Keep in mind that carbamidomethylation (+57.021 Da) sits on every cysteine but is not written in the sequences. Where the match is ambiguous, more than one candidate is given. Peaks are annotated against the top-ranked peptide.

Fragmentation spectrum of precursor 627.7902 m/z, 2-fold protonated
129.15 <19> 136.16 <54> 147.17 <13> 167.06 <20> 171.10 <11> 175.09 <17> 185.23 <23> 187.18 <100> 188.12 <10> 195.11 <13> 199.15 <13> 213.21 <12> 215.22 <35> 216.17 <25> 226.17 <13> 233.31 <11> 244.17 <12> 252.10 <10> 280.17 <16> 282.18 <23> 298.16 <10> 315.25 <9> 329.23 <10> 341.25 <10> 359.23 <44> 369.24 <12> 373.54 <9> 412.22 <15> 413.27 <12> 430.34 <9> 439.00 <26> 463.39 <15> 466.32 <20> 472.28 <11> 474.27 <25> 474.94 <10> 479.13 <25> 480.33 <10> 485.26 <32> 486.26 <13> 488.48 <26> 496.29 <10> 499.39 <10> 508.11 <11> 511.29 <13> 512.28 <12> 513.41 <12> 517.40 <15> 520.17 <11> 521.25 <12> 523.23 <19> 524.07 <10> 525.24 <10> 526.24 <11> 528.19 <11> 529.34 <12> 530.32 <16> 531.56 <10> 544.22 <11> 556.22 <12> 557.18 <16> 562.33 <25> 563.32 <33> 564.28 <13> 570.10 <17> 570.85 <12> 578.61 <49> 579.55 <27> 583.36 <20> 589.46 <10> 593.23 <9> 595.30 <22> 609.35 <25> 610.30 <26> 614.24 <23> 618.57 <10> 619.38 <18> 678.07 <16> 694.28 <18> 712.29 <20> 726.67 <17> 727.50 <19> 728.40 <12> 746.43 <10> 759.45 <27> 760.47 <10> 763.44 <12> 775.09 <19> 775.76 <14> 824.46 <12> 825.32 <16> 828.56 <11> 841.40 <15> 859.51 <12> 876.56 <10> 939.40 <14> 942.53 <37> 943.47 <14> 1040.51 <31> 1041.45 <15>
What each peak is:
ion	m/z
y1 +R	175.09
y3 +PS	359.23
y4 +S(ph)	526.24
y5 +G	583.36
y6 +E	712.29
y7 +L	825.32
y8 +N	939.40
y9 +T	1040.51
b2 +TI	215.22
b4 +TN	430.34
y2-H2O	244.17
y3-H2O	341.25
y5-H3PO4	485.26
y6-H2O	694.28
y7-H3PO4	727.50
y8-H3PO4	841.40
y9-H3PO4	942.53
b3-H2O	298.16
b4-H2O	412.22
a2	187.18
p-H3PO4(2+)	578.61
y5-H3PO4+i	486.26
y9-H3PO4+i	943.47
y9+i	1041.45
Possible peptides:
* TITNLEGS(ph)PSR	moderate
* TITNLEGSPS(ph)R	very weak
Source protein: ERC protein 2 (ERC2, O15083)
Species: Homo sapiens
Observed mass: 1253.566 Da

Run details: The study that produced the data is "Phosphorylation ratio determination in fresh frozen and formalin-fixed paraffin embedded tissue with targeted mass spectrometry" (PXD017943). organism=Homo sapiens. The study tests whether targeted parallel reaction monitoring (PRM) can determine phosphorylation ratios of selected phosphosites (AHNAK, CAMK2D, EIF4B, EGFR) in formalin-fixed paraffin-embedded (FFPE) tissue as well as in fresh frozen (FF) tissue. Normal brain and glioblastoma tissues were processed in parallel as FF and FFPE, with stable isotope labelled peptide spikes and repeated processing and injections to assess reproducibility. Recorded for this sample: material: fresh frozen brain tissue; clinical group: normal brain. Acquisition was done on Orbitrap Fusion Lumos. Fragment masses are of low resolution, good to about 0.5 m/z.